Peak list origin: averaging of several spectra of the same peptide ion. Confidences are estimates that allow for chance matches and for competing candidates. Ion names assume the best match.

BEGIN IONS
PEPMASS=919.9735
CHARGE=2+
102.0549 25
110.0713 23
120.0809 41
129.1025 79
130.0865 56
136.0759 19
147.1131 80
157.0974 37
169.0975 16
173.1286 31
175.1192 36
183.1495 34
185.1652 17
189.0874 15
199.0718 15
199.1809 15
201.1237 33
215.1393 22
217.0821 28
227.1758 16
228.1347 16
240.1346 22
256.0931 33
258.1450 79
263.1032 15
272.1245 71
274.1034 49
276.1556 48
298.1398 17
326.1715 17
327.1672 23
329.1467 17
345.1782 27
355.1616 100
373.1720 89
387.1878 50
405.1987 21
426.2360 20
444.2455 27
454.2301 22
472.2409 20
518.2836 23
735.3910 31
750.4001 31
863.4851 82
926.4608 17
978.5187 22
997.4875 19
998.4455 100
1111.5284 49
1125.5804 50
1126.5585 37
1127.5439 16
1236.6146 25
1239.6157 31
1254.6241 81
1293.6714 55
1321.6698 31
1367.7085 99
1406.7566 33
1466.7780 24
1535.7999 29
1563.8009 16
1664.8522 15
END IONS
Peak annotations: y(1) +K (147.11), y(2) +E (276.16), y(3) +E (405.20), y(4) +L (518.28), y(8) (978.52), y(9) +F (1125.58), y(10) +E (1254.62), y(11) +I (1367.71), y(12) +V (1466.78), b(2) +VG (157.10), b(3) +D (272.12), b(4) +T (373.17), b(5) +V (472.24), b(9) (998.45), b(10) +L (1111.53), b(12) +PL (1321.67), b(14) +LE (1563.80), y(1)-NH3 (130.09), y(2)-H2O (258.15), y(3)-H2O (387.19), y(10)-H2O (1236.61), y(14)-H2O (1664.85), b(4)-H2O (355.16), b(5)-H2O (454.23), a(2) (129.10), a(4) (345.18), a(5) (444.25), a(12) (1293.67), a(14) (1535.80), TV-CO internal (173.13), DT-CO internal (189.09), DT-H2O internal (199.07), LL-CO internal (199.18), TV internal (201.12), DT internal (217.08), LL internal (227.18), GDT-H2O internal (256.09), GDT internal (274.10), Imm-E (102.05), Imm-F (120.08)
Top hit: VGDTVIEFDLPLLEEK, carrying a sodium ion in place of a proton (+21.982 Da) at an undetermined site
How sure: 99%
From protein: PTS system glucose-specific EIIA component (crr, P69783) | Residues: 116-131 | Taxon: Escherichia coli

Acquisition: Sampled organism(s): Escherichia coli. Fragmentation method: HCD.